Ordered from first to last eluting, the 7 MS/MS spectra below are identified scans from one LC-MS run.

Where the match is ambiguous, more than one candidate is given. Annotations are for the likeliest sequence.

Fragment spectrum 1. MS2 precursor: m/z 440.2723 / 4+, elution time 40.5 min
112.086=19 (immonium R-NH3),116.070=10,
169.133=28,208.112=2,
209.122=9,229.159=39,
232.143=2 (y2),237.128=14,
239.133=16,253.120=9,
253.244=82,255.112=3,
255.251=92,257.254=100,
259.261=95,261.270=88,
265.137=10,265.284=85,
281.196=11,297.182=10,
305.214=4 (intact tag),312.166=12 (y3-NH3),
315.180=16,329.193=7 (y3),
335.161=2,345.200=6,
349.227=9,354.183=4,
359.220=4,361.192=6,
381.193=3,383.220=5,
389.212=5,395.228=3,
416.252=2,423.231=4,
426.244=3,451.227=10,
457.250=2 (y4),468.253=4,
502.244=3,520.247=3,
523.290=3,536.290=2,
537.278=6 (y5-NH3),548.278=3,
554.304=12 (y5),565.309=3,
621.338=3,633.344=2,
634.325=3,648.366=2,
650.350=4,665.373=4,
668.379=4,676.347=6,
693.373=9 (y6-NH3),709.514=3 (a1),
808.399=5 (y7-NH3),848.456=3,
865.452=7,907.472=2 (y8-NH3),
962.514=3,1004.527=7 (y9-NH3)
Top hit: (tmtpro)-K(tmtpro)PVDRPQPGR
Conf.: fairly high
Runners-up: none found
Chemical formula: C65[13C]14H134N20[15N]4O20
Backbone bonds with an ion: 4 of 9
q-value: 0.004
Taxon: Cricetulus griseus
Order taken from the database: K1-R5, G9-R10

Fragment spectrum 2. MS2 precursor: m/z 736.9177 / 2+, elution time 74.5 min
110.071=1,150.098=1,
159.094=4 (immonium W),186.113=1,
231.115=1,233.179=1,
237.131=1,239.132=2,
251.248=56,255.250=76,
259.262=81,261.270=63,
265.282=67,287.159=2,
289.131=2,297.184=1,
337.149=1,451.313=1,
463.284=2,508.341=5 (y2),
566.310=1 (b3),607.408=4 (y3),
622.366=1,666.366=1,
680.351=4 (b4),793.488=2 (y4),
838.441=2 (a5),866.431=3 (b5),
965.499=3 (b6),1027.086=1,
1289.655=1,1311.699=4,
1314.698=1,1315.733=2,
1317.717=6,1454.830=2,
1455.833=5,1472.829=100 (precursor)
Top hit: (tmtpro)-SSSNWVGK(tmtpro)
Conf.: fairly high
Runners-up: none found
Chemical formula: C53[13C]14H107N13[15N]4O19
Backbone bonds with an ion: 4 of 7
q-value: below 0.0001
Order taken from the database: S1-S3, G7-K8

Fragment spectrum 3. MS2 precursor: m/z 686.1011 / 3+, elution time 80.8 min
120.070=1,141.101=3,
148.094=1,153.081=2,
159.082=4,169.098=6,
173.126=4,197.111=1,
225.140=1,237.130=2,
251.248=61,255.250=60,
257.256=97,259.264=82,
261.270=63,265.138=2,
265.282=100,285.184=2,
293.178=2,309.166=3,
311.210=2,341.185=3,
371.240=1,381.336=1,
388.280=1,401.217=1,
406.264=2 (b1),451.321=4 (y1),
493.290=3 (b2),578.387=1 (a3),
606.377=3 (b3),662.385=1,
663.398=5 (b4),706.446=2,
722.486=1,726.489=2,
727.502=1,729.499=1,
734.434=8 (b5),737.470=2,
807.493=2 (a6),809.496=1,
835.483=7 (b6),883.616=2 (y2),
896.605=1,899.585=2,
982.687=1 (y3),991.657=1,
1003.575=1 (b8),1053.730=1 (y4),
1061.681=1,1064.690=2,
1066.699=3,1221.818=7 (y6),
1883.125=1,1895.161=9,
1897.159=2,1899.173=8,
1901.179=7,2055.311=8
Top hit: (tmtpro)-TSLGATPAAVK(tmtpro)K(tmtpro)
Conf.: fairly high
Runners-up: none found
Chemical formula: C74[13C]21H165N17[15N]6O25
Backbone bonds with an ion: 10 of 11
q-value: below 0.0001
Order taken from the database: P7-A8

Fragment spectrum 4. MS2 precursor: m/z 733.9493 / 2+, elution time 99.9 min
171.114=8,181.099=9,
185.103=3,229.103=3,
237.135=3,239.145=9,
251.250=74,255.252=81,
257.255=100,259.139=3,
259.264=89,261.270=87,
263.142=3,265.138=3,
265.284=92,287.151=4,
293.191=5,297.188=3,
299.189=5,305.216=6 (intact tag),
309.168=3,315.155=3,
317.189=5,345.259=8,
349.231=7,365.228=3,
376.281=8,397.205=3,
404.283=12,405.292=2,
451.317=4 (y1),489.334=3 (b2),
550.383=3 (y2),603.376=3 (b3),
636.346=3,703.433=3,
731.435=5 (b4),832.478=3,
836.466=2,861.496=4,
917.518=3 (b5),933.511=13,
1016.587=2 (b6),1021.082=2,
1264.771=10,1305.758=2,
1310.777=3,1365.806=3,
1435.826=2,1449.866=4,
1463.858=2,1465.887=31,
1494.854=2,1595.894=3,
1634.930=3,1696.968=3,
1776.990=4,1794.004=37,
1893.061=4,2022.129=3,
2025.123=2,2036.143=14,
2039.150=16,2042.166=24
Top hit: (tmtpro)-AINQWVK(tmtpro)
Conf.: fairly high
Runners-up: none found
Chemical formula: C56[13C]14H113N13[15N]4O16
Backbone bonds with an ion: 5 of 6
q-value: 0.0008
Taxon: Cricetulus griseus
Order taken from the database: A1-I2

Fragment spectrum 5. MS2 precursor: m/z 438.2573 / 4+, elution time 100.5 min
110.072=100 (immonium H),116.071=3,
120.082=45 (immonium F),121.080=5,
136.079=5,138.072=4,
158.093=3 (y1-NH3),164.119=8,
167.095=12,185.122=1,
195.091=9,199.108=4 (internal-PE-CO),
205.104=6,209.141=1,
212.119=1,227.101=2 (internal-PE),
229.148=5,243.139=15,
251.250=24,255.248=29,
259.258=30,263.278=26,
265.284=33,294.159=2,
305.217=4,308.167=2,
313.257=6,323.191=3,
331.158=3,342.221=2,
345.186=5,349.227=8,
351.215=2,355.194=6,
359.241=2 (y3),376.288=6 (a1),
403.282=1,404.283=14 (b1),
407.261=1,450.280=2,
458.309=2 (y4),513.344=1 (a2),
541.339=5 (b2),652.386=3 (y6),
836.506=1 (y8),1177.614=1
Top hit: (tmtpro)-VHFPEALGHVALR
Conf.: high
Runners-up: none found
Chemical formula: C75[13C]7H129N21[15N]2O19
Backbone bonds with an ion: 6 of 12
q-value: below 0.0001
Taxon: Cricetulus griseus
Order taken from the database: F3-E5, A6-L7, G8-H9, A11-R13

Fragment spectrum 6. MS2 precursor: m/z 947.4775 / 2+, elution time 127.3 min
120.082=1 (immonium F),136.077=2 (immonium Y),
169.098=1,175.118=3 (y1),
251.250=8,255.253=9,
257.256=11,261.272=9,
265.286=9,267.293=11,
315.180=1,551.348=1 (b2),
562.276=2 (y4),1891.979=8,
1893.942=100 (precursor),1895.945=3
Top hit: (tmtpro)-FVSPAYFTDC(cam)NLR
Conf.: fairly high
Runners-up: none found
Chemical formula: C80[13C]7H129N19[15N]2O24S
Backbone bonds with an ion: 3 of 12
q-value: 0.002
Order taken from the database: F1-V2, S3-D9, C10-L12

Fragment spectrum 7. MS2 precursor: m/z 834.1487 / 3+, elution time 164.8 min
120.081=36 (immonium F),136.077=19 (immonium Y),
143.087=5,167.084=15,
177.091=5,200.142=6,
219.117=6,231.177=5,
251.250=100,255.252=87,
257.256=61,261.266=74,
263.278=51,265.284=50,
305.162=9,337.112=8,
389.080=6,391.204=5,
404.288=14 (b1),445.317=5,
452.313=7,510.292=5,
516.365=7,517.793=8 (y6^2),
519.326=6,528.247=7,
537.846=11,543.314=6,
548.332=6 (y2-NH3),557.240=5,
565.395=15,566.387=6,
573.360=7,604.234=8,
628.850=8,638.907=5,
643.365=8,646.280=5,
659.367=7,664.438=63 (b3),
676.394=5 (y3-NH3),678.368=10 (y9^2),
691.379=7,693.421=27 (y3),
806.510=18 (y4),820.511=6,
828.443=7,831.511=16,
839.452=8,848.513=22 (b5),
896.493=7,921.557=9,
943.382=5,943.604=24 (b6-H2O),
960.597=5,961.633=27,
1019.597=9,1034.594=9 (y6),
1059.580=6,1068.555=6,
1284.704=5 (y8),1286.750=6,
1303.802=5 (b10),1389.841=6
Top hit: (tmtpro)-VLFPSLIAASYNNLQNK(tmtpro)
Conf.: high
Runners-up: none found
Chemical formula: C103[13C]14H188N24[15N]4O31
Backbone bonds with an ion: 9 of 16
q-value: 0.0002
Order taken from the database: L2-F3, P4-S5, L6-A8, Q15-K17

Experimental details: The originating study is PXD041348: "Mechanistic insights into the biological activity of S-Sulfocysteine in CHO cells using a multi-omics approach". In terms of species, the sample is from Cricetulus griseus. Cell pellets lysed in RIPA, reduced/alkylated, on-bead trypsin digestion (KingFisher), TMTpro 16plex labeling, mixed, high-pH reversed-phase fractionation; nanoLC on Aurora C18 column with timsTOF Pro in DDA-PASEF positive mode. Experimental condition: run type: fraction series; strain: CHO-K1 GS; material: cells; extract: tryptic peptides, high pH reversed-phase fraction; fraction: fraction 4. Enzyme used for proteolysis: trypsin. MS instrument: timsTOF Pro.